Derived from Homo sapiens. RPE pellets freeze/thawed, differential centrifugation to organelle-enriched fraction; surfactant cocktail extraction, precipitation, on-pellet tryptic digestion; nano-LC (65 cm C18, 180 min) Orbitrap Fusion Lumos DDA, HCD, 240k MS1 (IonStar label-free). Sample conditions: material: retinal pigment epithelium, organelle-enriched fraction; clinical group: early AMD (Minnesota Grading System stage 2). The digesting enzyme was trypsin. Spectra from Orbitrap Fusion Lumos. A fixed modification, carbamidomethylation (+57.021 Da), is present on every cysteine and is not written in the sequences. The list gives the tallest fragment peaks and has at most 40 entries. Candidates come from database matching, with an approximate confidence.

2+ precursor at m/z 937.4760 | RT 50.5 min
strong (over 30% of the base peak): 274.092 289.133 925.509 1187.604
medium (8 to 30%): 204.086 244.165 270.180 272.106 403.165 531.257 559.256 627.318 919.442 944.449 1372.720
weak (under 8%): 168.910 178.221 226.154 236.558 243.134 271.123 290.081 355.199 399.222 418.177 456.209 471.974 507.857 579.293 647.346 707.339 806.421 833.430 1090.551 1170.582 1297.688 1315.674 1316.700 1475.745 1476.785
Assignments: 244.165 -> y2, 647.346 -> y5, 1090.551 -> y10, 1187.604 -> y11, 1475.745 -> y13, 270.180 -> b3, 399.222 -> b4, 559.256 -> b5, 226.154 -> y2-H2O, 355.199 -> y3-NH3, 1170.582 -> y11-NH3, 1297.688 -> y12-H2O, 531.257 -> a5, 403.165 -> internal-LEC, 418.177 -> internal-ECK
Candidates:
  GVLECKPGEASVFQQPK: 90%
Modifications: only the fixed ones
Formula: C82H132N22O26S
Monoisotopic mass: 1872.9404 Da
Precursor mass error: -1.6 ppm
Source protein: Exocyst complex component 2 (EXOC2, Q96KP1)
Protein positions: 634-650
Protein's organism: Homo sapiens
Residues whose order the peaks leave open: G1-L3, G8-V12, F13-Q15, P16-K17